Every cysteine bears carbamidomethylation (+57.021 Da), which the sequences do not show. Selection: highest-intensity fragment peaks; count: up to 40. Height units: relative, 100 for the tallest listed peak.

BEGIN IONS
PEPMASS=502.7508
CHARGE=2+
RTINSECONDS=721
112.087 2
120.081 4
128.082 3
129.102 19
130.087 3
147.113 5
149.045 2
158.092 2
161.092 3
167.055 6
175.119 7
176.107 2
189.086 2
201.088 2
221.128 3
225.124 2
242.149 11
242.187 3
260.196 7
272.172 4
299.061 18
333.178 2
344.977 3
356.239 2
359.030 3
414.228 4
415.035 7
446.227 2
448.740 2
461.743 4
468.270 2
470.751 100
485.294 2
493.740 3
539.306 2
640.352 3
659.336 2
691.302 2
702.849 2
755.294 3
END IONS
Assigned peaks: 175.119 -> y1 +R; 272.172 -> y2 +P; 485.294 -> y4 +GR; 446.227 -> y8++; 201.088 -> b2 +[+42.0106]-AS; 158.092 -> y1-NH3; 468.270 -> y4-NH3; 539.306 -> y5-NH3; 640.352 -> y6-NH3; 414.228 -> y8-CH4SO++; 470.751 -> p-CH4SO++; 493.740 -> p-H2O++; 112.087 -> R-NH3 immonium
Sequence: [+42.0106]-ASM[+15.9949]TAGRPR
Match probability: 90%
Molecular formula: C39H69N15O14S
Calculated mass: 1003.4869 Da
Precursor error: +0.1 ppm
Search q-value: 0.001
Taxon: Marchantia polymorpha

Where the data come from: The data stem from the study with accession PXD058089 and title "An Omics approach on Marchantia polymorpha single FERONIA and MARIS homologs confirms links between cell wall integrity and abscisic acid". Sample species: Marchantia polymorpha. Sample details: run type: fraction series; material: thallus with rhizoids; pooled conditions: Tak-1, Tak-2, Mpfer-1, Mpmri-1; extract: strong cation exchange fractionation; fraction: SCX fraction 7. Digestion protease: trypsin. The peptide ions were fragmented by HCD; the mass spectrometer was Q Exactive Plus.